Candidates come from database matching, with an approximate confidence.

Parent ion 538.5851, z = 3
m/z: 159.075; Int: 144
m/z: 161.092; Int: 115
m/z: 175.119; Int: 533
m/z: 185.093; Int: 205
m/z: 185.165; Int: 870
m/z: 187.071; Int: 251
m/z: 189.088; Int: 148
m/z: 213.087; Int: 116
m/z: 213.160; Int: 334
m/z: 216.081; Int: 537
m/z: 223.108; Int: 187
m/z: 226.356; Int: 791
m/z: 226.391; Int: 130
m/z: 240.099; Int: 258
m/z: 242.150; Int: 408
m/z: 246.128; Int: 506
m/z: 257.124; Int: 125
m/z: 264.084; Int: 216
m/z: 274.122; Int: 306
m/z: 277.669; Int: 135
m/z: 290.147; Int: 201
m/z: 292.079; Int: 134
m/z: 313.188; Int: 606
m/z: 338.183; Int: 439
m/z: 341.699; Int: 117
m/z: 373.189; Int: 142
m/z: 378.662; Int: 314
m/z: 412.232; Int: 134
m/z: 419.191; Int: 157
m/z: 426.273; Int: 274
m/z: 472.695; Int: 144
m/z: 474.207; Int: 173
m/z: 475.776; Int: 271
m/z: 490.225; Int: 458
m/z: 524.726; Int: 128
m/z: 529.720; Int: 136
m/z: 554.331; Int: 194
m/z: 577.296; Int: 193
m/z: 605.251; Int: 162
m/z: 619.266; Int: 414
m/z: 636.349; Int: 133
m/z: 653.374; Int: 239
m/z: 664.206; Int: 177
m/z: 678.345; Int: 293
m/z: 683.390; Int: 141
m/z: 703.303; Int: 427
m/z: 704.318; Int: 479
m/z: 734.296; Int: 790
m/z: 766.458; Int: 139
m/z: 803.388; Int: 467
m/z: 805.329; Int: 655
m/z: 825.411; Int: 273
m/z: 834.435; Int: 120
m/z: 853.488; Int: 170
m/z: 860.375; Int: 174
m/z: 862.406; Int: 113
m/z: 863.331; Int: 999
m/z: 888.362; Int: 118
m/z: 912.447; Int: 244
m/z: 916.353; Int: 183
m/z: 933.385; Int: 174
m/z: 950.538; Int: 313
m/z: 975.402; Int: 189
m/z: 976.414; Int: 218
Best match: C[Carbamidomethyl]MGEADPSIQLHGAK 90%
Formula: C66H108N20O23S2 | Calculated mass: 1612.7338 Da | Precursor mass error: -0.2 ppm | Bonds covered: 6 of 14 | Source protein: HEAT repeat-containing protein 6 (HEATR6, Q6AI08) | Residues: 720-734 | Organism: Homo sapiens | Neutral mass: 1612.733 Da | Residues whose order the peaks leave open: C1-M2, G3-D6, Q10-L11, H12-K15
Peaks accounted for:
  264.084 a2
  292.079 b2
  412.232 y4
  475.776 y9²⁺
  636.349 y6-NH3
  653.374 y6
  664.206 b6
  766.458 y7
  853.488 y8
  950.538 y9
Probable second peptide in the scan: IQALQQQADEAEDR/3 at m/z 538.93, with y1 175.119, b2 242.150, y2 290.147, b3 313.188, y3 419.191, b4 426.273, y4 490.225, b5 554.331, y5 619.266, y6 734.296, y7 805.329, y8 933.385

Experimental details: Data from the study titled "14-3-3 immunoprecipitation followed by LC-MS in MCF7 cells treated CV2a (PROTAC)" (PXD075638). Sample species: Homo sapiens. The sample: strain: MCF7; material: cells; extract: pan-14-3-3 immunoprecipitation. The digest was prepared with trypsin. Spectra were recorded on Orbitrap Exploris 480 using HCD fragmentation.